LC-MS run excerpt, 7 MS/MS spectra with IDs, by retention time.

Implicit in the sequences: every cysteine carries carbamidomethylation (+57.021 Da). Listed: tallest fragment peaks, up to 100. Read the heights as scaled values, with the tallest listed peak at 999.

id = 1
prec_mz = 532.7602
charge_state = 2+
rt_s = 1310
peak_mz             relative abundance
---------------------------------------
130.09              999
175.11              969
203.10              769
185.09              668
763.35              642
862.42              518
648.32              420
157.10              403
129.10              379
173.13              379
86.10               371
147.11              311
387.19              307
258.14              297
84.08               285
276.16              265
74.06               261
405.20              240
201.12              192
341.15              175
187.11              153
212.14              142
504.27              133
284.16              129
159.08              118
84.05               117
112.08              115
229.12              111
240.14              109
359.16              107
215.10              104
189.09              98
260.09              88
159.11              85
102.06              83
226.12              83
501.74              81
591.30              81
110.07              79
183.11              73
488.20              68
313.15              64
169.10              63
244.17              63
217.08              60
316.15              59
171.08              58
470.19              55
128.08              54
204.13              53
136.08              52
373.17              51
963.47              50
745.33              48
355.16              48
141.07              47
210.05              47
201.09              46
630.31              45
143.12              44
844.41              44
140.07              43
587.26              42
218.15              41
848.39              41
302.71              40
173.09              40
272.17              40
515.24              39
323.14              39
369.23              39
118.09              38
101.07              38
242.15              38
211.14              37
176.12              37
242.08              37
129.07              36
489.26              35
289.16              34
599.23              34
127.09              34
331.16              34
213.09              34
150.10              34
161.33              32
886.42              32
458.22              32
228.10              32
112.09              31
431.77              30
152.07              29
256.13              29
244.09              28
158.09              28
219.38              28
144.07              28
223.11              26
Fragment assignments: y1 +K = 147.11; y2 +E = 276.16; y3 +E = 405.20; y4 +V = 504.27; y5 +S = 591.30; y6 +G = 648.32; y7 +D = 763.35; y8 +V = 862.42; y9 +T = 963.47; b2 +TT = 203.10; y1-H2O = 129.10; y1-NH3 = 130.09; y2-H2O = 258.14; y3-H2O = 387.19; y6-H2O = 630.31; y6-NH3^2 = 316.15; y7-H2O = 745.33; y7-H2O^2 = 373.17; y8-H2O = 844.41; b2-H2O = 185.09; b3-H2O = 284.16; a1 = 74.06; a2 = 175.11; internal SV-CO = 159.11; internal SV-H2O = 169.10; internal TV-CO = 173.13; internal TV-H2O = 183.11; internal SV = 187.11; internal TV = 201.12; internal VD = 215.10; internal VE = 229.12; internal DGS-H2O = 242.08; internal DGS = 260.09; internal VDGS = 359.16; imm E-H2O = 84.05; imm K-NH3 = 84.08; imm E = 102.06
Interpretation: TTVDGSVEEK
Assignment confidence: high, 99%
Could also be: n/a
Modified residues: none | Matched intensity: 72% | Residues the ladder does not order: none

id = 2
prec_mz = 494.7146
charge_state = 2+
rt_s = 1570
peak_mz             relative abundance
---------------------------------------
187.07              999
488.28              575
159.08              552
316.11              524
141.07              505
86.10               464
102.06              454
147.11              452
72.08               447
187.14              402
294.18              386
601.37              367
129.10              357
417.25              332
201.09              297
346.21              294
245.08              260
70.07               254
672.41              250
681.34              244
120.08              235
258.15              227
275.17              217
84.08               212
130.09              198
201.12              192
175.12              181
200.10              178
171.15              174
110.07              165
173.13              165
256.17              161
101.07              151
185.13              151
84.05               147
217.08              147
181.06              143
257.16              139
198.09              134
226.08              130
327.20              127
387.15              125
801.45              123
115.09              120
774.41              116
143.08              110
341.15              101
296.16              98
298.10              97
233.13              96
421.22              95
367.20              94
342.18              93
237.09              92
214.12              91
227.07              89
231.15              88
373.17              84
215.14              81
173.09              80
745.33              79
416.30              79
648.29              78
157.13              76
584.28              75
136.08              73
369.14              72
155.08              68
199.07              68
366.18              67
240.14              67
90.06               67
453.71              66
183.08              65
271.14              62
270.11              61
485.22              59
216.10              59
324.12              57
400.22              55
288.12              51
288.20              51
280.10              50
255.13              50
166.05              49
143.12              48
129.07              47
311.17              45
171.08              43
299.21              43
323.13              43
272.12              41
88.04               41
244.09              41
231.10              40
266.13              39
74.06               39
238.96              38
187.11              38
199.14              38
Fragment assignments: y1 +R = 175.12; y3 +YM[+15.9949] = 485.22; y4 +Y = 648.29; y5 +P = 745.33; y5^2 = 373.17; b2 +QD = 244.09; b3 +P = 341.15; y3-CH4SO = 421.22; y4-CH4SO = 584.28; y5-CH4SO = 681.34; b2-H2O = 226.08; b2-NH3 = 227.07; b3-H2O = 323.13; b3-NH3 = 324.12; a1 = 101.07; a2 = 216.10; imm P = 70.07; imm Q-NH3 = 84.05; imm D = 88.04; imm Y = 136.08
Interpretation: QDPYYM[+15.9949]R
Assignment confidence: fairly high, 90%
Could also be: n/a
Modified residues: oxidation on M6 | Matched intensity: 13% | Residues the ladder does not order: Q1-D2, Y5-M6

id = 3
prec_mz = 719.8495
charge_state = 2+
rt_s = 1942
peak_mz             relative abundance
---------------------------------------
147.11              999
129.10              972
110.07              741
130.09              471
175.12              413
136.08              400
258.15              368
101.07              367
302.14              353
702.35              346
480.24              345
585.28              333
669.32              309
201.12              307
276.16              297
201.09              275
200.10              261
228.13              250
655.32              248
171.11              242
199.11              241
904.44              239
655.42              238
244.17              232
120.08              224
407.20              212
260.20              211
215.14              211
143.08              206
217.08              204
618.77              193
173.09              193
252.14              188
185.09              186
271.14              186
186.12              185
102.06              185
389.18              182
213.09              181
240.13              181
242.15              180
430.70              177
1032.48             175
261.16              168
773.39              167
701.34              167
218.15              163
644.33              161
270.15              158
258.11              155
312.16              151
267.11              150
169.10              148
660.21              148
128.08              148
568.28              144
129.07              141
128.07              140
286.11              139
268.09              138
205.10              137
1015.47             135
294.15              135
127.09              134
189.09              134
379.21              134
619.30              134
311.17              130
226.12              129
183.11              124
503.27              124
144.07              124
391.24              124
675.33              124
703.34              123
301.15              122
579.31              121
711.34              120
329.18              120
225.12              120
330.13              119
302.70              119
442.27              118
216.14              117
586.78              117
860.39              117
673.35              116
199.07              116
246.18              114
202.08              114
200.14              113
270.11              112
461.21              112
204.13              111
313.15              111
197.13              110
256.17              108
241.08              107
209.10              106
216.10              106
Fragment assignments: y1 +K = 147.11; y2 +E = 276.16; y4 +GF = 480.24; y5 +V = 579.31; y7 +GH = 773.39; y8 +M = 904.44; y9 +Q = 1032.48; y10^2 +H = 585.28; y12^2 +PA = 669.32; b2 +TP = 199.11; b3 +A = 270.15; b4 +H = 407.20; b8 = 860.39; b8^2 = 430.70; y1-H2O = 129.10; y1-NH3 = 130.09; y2-H2O = 258.15; y9-NH3 = 1015.47; b3-H2O = 252.14; a2 = 171.11; a3 = 242.15; a4 = 379.21; parent-NH3^2 = 711.34; imm Q = 101.07; imm E = 102.06; imm H = 110.07; imm F = 120.08
Interpretation: TPAHQMGHVGFEK
Assignment confidence: high, 99%
Could also be: n/a
Modified residues: none | Matched intensity: 40% | Residues the ladder does not order: G7-H8, G10-F11

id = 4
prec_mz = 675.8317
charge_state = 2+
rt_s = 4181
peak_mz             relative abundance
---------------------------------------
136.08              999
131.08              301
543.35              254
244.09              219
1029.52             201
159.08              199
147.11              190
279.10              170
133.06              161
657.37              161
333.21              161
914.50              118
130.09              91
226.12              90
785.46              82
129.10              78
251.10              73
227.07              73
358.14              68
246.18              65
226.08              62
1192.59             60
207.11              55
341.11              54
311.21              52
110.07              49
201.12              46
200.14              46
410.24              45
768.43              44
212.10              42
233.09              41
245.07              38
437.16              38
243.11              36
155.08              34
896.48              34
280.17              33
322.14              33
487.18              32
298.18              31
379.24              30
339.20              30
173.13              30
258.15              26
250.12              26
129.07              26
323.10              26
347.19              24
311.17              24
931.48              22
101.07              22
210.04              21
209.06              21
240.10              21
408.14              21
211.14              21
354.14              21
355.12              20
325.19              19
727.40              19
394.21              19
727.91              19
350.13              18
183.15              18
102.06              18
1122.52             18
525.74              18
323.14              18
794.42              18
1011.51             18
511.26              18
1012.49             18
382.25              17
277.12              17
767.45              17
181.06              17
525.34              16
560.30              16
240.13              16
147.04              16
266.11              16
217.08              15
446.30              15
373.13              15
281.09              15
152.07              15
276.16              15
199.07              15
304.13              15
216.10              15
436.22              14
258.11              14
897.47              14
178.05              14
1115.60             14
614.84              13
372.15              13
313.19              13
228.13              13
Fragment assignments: y1 +K = 147.11; y2 +V = 246.18; y3 +S = 333.21; y4 +L = 446.30; y5 +P = 543.35; y7 +QN = 785.46; y8 +E = 914.50; y9 +D = 1029.52; y10 +Y = 1192.59; b2 +SA = 159.08; b3 +Y = 322.14; b4 +D = 437.16; y1-H2O = 129.10; y1-NH3 = 130.09; y5-H2O = 525.34; y7-H2O = 767.45; y7-NH3 = 768.43; y8-H2O = 896.48; y8-NH3 = 897.47; y9-H2O = 1011.51; y9-NH3 = 1012.49; b3-H2O = 304.13; a2 = 131.08; internal LS-CO = 173.13; internal PL-CO = 183.15; internal LS = 201.12; internal PL = 211.14; internal NP = 212.10; internal EQ-H2O = 240.10; internal QN = 243.11; internal YD-CO = 251.10; internal EQ = 258.11; internal YD = 279.10; internal PLS-H2O = 280.17; internal PLS = 298.18; internal NPL = 325.19; internal AYD = 350.13; internal EQN-H2O = 354.14; internal DEQ-H2O = 355.12; internal EQN = 372.15; internal DEQ = 373.13; internal YDE = 408.14; internal DEQN = 487.18; imm Q = 101.07; imm E = 102.06; imm Y = 136.08
Interpretation: SAYDEQNPLSVK
Assignment confidence: high, 99%
Could also be: n/a
Modified residues: none | Matched intensity: 66% | Residues the ladder does not order: S1-A2, Q6-N7

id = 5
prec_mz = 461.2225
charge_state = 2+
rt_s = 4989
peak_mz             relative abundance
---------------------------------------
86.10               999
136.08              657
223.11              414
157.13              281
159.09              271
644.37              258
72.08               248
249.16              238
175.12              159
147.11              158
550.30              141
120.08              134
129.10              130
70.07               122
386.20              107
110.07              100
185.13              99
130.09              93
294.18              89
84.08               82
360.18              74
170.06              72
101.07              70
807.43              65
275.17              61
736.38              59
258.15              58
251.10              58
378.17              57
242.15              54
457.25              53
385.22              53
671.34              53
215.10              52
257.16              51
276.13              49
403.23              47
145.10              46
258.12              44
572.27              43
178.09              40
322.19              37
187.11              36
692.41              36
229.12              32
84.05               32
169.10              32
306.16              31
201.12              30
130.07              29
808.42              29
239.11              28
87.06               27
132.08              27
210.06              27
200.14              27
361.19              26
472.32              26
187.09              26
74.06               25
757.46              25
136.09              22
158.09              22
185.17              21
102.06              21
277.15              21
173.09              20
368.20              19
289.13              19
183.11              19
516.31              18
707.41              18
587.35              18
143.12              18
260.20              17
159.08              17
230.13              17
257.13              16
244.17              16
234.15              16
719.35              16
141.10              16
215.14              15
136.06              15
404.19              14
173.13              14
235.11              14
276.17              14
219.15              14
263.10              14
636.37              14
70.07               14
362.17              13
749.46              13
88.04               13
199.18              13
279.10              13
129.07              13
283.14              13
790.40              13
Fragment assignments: y1 +K = 147.11; y2 +F = 294.18; y3 +Y = 457.25; y4 +D = 572.27; y5 +V = 671.34; b2 +SY = 251.10; y1-H2O = 129.10; y1-NH3 = 130.09; y2-H2O = 276.17; y2-NH3 = 277.15; a2 = 223.11; internal YVD = 378.17; imm V = 72.08; imm K-NH3 = 84.08; imm D = 88.04; imm F = 120.08; imm Y = 136.08
Interpretation: SYVDYFK
Assignment confidence: high, 98%
Could also be: n/a
Modified residues: none | Matched intensity: 32% | Residues the ladder does not order: S1-Y2
Probably mixed in: YIGAILDR/2 at m/z 460.76, with y1 = 175.12; y3 = 403.23; y4 = 516.31; y5 = 587.35; y6 = 644.37; y7 = 757.46

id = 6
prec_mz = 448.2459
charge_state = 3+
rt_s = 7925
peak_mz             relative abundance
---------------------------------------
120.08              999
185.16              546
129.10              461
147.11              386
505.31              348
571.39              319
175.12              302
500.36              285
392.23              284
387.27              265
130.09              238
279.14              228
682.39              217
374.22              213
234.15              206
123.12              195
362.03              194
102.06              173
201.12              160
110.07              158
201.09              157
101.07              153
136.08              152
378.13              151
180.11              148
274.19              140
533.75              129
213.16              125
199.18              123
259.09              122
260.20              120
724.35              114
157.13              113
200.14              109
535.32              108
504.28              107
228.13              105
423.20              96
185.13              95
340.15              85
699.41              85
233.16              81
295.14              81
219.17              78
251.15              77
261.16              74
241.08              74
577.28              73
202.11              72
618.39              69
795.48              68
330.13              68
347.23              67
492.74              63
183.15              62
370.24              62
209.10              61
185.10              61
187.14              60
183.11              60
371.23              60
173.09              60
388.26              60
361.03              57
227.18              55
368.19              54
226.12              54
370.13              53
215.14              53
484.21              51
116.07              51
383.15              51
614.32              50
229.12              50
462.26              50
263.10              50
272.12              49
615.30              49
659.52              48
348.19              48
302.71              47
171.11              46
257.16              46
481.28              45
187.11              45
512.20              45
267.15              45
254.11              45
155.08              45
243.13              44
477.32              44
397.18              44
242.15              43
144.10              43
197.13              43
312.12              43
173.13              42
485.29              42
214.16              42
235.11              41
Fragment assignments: y1 +R = 175.12; y2 +V = 274.19; y3 +L = 387.27; y4 +L = 500.36; y5 +A = 571.39; b2 +EA = 201.09; b3 +A = 272.12; y2-NH3 = 257.16; y3-NH3 = 370.24; b3-H2O = 254.11; b4-H2O = 383.15; b5-H2O = 512.20; a1 = 102.06; a2 = 173.09
Interpretation: EAAEEEIALLVR
Assignment confidence: high, 99%
Could also be: n/a
Modified residues: none | Matched intensity: 17% | Residues the ladder does not order: E1-A2, E4-I7

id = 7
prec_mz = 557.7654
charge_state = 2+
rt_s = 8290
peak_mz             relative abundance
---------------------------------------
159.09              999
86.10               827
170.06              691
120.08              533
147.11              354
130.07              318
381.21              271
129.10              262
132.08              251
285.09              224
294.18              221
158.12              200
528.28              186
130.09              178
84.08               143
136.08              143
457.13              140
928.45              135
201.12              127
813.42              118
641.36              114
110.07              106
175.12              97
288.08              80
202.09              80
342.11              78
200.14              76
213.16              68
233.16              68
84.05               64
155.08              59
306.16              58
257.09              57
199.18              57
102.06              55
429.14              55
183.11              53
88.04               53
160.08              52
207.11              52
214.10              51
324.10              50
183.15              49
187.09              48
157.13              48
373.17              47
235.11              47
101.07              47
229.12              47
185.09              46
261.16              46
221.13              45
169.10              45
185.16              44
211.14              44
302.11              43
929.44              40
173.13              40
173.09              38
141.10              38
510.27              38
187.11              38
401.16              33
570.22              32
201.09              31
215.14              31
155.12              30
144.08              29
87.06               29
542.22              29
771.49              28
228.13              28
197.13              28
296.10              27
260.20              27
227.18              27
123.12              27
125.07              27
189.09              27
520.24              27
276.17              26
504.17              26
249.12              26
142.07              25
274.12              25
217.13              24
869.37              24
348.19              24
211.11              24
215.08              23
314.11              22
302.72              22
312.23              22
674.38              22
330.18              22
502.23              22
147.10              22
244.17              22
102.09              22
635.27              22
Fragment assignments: y1 +K = 147.11; y2 +F = 294.18; y3 +S = 381.21; y4 +F = 528.28; y5 +I = 641.36; y7 +GD = 813.42; y8 +D = 928.45; b2 +WD = 302.11; y1-H2O = 129.10; y1-NH3 = 130.09; y2-H2O = 276.17; y4-H2O = 510.27; a2 = 274.12; internal DI-CO = 201.12; internal FS-CO = 207.11; internal DI = 229.12; internal IF-CO = 233.16; internal FS = 235.11; internal IF = 261.16; internal DGD = 288.08; internal IFS = 348.19; imm K-NH3 = 84.08; imm L/I = 86.10; imm D = 88.04; imm F = 120.08; imm W = 159.09
Interpretation: WDGDIFSFK
Assignment confidence: high, 99%
Could also be: n/a
Modified residues: none | Matched intensity: 52% | Residues the ladder does not order: G3-D4

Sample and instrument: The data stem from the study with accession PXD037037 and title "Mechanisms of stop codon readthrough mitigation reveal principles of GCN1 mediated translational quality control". Organisms in this study: Caenorhabditis elegans and Homo sapiens. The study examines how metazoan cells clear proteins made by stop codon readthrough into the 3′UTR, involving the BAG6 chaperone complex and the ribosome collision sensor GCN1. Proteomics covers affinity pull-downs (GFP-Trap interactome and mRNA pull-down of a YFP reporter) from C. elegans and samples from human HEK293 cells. The enzyme used for digestion was trypsin. The instrument in this experiment was Q Exactive HF; ions were fragmented by HCD.